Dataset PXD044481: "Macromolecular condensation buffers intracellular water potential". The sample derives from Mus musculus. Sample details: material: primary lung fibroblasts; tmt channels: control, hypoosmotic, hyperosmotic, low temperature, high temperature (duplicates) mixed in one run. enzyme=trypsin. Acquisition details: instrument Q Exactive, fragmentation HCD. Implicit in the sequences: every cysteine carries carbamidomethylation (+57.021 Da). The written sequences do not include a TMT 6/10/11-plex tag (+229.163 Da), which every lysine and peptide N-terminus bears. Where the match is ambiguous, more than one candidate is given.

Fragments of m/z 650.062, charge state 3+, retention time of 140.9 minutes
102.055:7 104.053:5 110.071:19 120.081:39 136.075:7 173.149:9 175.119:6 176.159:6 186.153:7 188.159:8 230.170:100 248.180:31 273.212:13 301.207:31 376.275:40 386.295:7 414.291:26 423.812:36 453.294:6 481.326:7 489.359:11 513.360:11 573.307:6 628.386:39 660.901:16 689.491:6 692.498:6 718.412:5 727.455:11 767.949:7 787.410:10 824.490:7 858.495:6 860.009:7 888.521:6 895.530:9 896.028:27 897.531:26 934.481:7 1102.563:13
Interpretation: ALVDVMEDKLK (firm, 99%)
Elemental formula: C79[13C]12H157N16[15N]3O24S
Explained intensity: 62%
From protein: L-lactate dehydrogenase A chain (Ldha, P06151)
Position in protein: 49-59
Organism: Mus musculus
Precursor neutral mass: 1947.164 Da
Cleavage: one end was not made by the enzyme
Stretches of unproven order: none
Ion assignments: 230.17 tag ion | 376.28 y1 | 628.39 b4 | 423.81 y3²⁺ | 301.21 b1 | 414.29 b2 | 660.90 y7²⁺ | 273.21 a1 | 1102.56 b8 | 489.36 y2 | 513.36 b3 | 727.46 b5 | 102.06 immonium E | 767.95 y9²⁺ | 386.30 a2 | 481.33 y4²⁺ | 824.49 y10²⁺ | 858.50 b6 | 104.05 immonium M | 718.41 y8²⁺